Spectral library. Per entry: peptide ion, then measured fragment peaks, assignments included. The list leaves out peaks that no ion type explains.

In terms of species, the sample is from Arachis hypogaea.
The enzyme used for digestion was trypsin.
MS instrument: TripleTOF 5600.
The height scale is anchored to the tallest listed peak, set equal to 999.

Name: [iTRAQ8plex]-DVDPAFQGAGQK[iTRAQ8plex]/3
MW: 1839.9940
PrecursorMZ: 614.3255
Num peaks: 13
420.245 289 b1
451.317 511 y1
491.309 110 a2
519.298 205 b2
616.334 98 b3-H2O
619.384 195 y3-NH3
634.325 999 b3
707.430 125 y4
731.398 181 b4
764.451 214 y5
774.425 86 a5
802.432 216 b5
949.505 155 b6
Probability correct: 99%

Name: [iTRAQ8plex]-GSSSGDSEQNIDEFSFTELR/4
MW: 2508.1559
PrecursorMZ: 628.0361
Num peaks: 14
175.118 514 y1
288.202 567 y2
305.211 459 whole tag
362.227 541 b1
421.268 258 a2
518.284 999 y4
665.351 594 y5
680.356 282 b5
752.389 714 y6
795.391 406 b6
899.468 510 y7
1011.478 189 y8-NH3
1028.501 260 y8
1143.554 540 y9
Probability correct: 99%

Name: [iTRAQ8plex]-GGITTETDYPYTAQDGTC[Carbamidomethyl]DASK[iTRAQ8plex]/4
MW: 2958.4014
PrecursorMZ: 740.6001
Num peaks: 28
133.043 133 immonium C(cam)
136.076 999 immonium Y
203.101 105 int TT
231.096 94 int TE
233.129 585 int YP-CO
261.123 367 int YP
276.064 198 int C[Carbamidomethyl]D
305.211 170 whole tag
362.168 252 int PYT
362.231 285 b1
419.250 914 b2
451.316 542 y1
504.336 265 a3
532.331 583 b3
538.348 730 y2
561.261 123 int PYTAQ
609.387 497 y3
615.368 216 b4-H2O
633.384 470 b4
716.419 127 b5-H2O
724.416 255 y4
845.463 85 b6-H2O
863.472 304 b6
884.434 250 y5
1042.491 100 y7
1061.553 104 b8-H2O
1079.537 975 b8
1242.624 194 b9
Probability correct: 99%